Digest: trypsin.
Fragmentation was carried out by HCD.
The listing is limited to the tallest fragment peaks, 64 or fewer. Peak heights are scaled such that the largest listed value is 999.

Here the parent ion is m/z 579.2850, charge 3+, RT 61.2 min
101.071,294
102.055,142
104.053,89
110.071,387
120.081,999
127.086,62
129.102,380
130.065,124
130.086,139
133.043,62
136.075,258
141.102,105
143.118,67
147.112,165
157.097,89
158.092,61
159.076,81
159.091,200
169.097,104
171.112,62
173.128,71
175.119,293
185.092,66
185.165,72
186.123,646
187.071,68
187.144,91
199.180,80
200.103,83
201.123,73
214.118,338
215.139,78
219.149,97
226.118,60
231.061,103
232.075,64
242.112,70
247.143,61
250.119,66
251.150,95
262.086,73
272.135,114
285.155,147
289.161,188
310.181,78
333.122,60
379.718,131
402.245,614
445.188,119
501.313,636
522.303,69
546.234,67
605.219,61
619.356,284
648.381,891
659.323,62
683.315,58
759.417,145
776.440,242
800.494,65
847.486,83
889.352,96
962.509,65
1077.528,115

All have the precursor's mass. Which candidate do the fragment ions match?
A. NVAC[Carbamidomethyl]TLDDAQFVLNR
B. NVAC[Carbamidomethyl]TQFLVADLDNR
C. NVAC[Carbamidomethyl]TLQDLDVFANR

Selected: A, NVAC[Carbamidomethyl]TLDDAQFVLNR. Matched fragment ions of the b and y series: 13 for A, 6 for B and 8 for C.

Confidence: 99%
Ions assigned:
175.119,y1 +R
289.161,y2 +N
402.245,y3 +L
501.313,y4 +V
648.381,y5 +F
776.440,y6 +Q
962.509,y8 +DA
1077.528,y9 +D
214.118,b2 +NV
285.155,b3 +A
445.188,b4 +C[Carbamidomethyl]
546.234,b5 +T
659.323,b6 +L
158.092,y1-NH3
272.135,y2-NH3
759.417,y6-NH3
186.123,a2
143.118,internal VA-CO
159.076,internal DA-CO
171.112,internal VA
187.071,internal DA
187.144,internal TL-CO
200.103,internal AQ
215.139,internal TL
219.149,internal FV-CO
231.061,internal DD
232.075,internal AC[Carbamidomethyl]
247.143,internal FV
262.086,internal C[Carbamidomethyl]T
333.122,internal AC[Carbamidomethyl]T
101.071,Q immonium
120.081,F immonium
133.043,C(cam) immonium